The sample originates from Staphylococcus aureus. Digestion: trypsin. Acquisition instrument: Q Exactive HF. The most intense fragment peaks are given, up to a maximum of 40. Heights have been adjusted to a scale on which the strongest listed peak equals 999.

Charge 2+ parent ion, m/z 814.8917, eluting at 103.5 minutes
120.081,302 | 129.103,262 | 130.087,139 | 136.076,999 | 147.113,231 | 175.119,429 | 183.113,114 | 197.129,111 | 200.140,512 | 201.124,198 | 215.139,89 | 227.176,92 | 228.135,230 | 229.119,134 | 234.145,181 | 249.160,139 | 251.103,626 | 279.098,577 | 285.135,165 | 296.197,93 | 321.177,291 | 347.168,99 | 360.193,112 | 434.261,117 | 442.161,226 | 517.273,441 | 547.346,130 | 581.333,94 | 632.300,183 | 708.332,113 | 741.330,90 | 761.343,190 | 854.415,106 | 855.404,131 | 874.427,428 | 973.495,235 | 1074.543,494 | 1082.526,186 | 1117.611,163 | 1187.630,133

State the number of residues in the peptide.
The peptide has 14 residues.

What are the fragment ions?
mz,ion
175.119,y1+ +R
347.168,y3+ +GD
517.273,y5+ +AV
632.300,y6+ +D
761.343,y7+ +E
874.427,y8+ +L
973.495,y9+ +V
1074.543,y10+ +T
1187.630,y11+ +I
279.098,b2+ +DY
442.161,b3+ +Y
251.103,a2+
183.113,internal TV-H2O
197.129,internal IT-H2O
201.124,internal TV
215.139,internal IT
228.135,internal AVG
136.076,imm. Y

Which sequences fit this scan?
DYYITVLEDAVGDR, 99%

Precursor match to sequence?
The error is -2.5 ppm, given a calculated m/z of 814.8938.

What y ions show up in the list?
y1, y3, y5, y6, y7, y8, y9, y10 and y11.

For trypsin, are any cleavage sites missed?
Missed sites: 0.